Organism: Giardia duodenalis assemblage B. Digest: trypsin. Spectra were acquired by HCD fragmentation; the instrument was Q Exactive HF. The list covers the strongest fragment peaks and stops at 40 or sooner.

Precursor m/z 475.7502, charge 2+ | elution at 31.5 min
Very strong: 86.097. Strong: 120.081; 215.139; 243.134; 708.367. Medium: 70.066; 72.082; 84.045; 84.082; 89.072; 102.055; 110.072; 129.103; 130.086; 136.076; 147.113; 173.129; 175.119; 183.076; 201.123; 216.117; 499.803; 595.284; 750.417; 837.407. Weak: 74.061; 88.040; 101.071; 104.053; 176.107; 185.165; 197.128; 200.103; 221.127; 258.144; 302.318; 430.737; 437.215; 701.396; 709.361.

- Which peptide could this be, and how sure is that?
  IELGTFDR [99%]

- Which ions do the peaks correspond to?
  T immonium = 74.061, E-H2O immonium = 84.045, L/I immonium = 86.097, D immonium = 88.040, E immonium = 102.055, F immonium = 120.081, y1 = 175.119, a2 = 215.139, b2 = 243.134, y3 = 437.215, y5 = 595.284, y6 = 708.367, y7 = 837.407

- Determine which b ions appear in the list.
  b2.